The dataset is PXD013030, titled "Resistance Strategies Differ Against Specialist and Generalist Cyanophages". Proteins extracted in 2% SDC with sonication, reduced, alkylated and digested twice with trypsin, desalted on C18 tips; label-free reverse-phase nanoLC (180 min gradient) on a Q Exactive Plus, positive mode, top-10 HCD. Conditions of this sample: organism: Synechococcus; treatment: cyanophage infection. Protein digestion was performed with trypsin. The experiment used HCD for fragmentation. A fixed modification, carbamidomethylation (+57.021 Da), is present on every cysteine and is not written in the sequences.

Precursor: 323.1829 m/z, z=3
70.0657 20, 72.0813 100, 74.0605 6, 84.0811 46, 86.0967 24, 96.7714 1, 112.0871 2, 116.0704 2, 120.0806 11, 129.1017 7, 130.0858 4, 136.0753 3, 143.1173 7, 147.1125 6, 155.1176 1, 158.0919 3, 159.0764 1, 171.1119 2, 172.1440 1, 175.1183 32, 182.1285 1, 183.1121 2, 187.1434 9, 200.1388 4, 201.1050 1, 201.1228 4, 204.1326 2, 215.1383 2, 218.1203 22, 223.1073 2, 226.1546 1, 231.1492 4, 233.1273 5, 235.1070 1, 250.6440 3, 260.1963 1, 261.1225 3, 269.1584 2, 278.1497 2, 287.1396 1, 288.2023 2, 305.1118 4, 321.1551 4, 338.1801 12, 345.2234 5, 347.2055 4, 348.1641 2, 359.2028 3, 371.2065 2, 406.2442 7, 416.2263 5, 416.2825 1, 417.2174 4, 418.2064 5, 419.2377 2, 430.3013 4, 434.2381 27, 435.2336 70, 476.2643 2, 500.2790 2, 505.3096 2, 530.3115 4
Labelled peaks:
- 175.1183: y1
- 338.1801: y2
- 435.2336: y3
- 218.1203: y3++
- 200.1388: b2
- 434.2381: b4
- 158.0919: y1-NH3
- 321.1551: y2-NH3
- 418.2064: y3-NH3
- 182.1285: b2-H2O
- 183.1121: b2-NH3
- 269.1584: b3-H2O
- 416.2263: b4-H2O
- 172.1440: a2
- 406.2442: a4
- 159.0764: internal-AS
- 233.1273: internal-PY-CO
- 235.1070: internal-SF
- 261.1225: internal-PY
- 70.0657: imm P
- 72.0813: imm V
- 84.0811: imm K-NH3
- 112.0871: imm R-NH3
- 120.0806: imm F
- 136.0753: imm Y
Candidate: KASFVPYR
Estimated confidence: 0.99
Other candidates: nothing close
Molecular formula: C46H70N12O11 | Error: -1.9 ppm | Order not shown by the fragments: K1-A2, S3-F4